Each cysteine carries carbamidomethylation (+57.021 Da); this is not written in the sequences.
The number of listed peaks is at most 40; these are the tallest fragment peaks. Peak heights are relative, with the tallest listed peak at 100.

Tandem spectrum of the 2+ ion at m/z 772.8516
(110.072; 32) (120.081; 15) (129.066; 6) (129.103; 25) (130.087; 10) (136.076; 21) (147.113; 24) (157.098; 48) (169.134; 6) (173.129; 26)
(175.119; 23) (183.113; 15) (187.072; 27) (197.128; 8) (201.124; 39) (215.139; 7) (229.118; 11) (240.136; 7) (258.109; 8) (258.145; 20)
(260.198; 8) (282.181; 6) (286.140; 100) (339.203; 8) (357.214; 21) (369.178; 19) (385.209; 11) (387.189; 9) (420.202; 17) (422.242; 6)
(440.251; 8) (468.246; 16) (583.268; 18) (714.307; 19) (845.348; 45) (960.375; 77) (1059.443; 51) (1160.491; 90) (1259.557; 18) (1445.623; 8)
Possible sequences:
- VGEVTVDMMYGGMR - secure, 99%
Mods: none
Calculated mass: 1543.6833 Da
Error: +3.5 ppm
Share of listed intensity explained: 81%
Precursor neutral mass: 1543.689 Da
Assigned peaks:
* 129.10 = a2
* 136.08 = imm Y
* 157.10 = b2
* 173.13 = int(VT-CO)
* 175.12 = y1
* 183.11 = int(VT-H2O)
* 187.07 = int(GE)
* 201.12 = int(VT)
* 229.12 = int(EV)
* 258.15 = a3
* 286.14 = b3
* 357.21 = a4
* 385.21 = b4
* 387.19 = int(GEVT)
* 420.20 = y4
* 468.25 = b5-H2O
* 583.27 = y5
* 714.31 = y6
* 845.35 = y7
* 960.38 = y8
* 1059.44 = y9
* 1160.49 = y10
* 1259.56 = y11
* 1445.62 = y13

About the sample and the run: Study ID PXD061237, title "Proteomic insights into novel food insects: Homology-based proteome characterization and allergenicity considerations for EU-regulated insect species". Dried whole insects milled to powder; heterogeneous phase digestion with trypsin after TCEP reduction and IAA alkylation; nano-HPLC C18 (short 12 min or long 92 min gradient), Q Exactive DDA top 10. Conditions of this sample: material: dried whole insect powder. Proteolysis was carried out with trypsin. MS/MS acquired on Q Exactive HF.